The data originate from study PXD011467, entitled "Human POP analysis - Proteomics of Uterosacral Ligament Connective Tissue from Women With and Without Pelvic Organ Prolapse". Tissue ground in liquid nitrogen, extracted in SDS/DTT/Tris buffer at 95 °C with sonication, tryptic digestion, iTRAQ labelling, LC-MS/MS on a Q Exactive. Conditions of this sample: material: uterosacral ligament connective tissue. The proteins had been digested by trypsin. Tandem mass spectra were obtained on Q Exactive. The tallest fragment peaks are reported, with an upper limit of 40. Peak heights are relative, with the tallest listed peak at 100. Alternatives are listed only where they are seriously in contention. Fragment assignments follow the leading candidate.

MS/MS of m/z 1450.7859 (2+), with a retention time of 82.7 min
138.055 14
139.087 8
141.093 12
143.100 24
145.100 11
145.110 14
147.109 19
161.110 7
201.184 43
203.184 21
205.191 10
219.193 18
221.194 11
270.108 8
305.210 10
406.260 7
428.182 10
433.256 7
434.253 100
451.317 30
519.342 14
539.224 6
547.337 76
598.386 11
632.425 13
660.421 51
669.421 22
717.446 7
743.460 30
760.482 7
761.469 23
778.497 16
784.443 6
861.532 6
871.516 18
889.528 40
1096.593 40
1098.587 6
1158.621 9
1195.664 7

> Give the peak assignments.
451.317 is y1+, 598.386 is y2+, 669.421 is y3+, 784.443 is y4+, 1096.593 is y7+, 1195.664 is y8+, 434.253 is b1+, 547.337 is b2+, 660.421 is b3+, 761.469 is b4+, 889.528 is b5+, 1158.621 is b8+, 743.460 is b4-H2O+, 871.516 is b5-H2O+, 406.260 is a1+, 519.342 is a2+, 632.425 is a3+, 861.532 is a5+, 270.108 is internal PGD, 305.210 is whole tag

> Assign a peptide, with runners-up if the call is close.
{"[iTRAQ8plex]-ELLTQPGDWTLFVPTNDAFK[iTRAQ8plex]": "99%"}

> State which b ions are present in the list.
b1, b2, b3, b4, b5 and b8.